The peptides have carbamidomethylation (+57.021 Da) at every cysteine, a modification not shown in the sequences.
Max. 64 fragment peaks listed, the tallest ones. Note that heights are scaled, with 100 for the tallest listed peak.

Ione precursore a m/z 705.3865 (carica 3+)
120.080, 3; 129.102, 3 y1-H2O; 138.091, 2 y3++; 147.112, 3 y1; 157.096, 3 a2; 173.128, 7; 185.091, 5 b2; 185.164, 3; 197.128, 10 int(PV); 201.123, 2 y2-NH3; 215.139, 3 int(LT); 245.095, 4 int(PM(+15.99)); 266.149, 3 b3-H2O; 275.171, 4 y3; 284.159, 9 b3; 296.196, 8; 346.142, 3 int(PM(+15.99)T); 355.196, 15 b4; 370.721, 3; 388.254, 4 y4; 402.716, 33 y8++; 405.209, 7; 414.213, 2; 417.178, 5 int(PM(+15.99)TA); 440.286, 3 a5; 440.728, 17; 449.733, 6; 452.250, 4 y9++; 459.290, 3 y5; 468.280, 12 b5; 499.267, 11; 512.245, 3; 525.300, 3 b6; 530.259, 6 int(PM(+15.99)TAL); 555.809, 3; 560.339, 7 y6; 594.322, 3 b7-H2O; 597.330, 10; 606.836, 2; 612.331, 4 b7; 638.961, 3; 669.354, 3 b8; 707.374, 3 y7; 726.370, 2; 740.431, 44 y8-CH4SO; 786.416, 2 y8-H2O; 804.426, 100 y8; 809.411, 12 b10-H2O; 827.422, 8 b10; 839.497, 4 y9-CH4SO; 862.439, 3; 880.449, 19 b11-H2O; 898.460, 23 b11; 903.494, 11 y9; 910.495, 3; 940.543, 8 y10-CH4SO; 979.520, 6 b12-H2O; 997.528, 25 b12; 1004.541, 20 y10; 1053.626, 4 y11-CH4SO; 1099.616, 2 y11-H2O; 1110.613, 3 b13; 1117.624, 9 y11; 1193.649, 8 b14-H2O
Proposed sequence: SPVALGSGASAVLTVPM(+15.99)TALGAK (prob. 98%)
PTMs: oxidation on M17
Molecular formula: C92H160N24O30S
Calculated monoisotopic mass: 2113.1453 Da
Error: -3.6 ppm
Bond coverage: 19 of 22
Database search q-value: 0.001
Protein's organism: Nitrososphaera viennensis
Peptide ends: one end was not made by the enzyme

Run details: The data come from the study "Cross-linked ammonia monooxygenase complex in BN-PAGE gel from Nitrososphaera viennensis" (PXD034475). Species: Nitrososphaera viennensis EN76. Sample details: strain: EN76; material: membrane protein complex (ammonia monooxygenase band); treatment: DSSO cross-linking; medium: freshwater medium with ammonium chloride and pyruvate, continuous culture; extract: DDM membrane extract, BN-PAGE band 7. Enzyme used for proteolysis: trypsin. How were the spectra acquired? On Q Exactive HF, using HCD.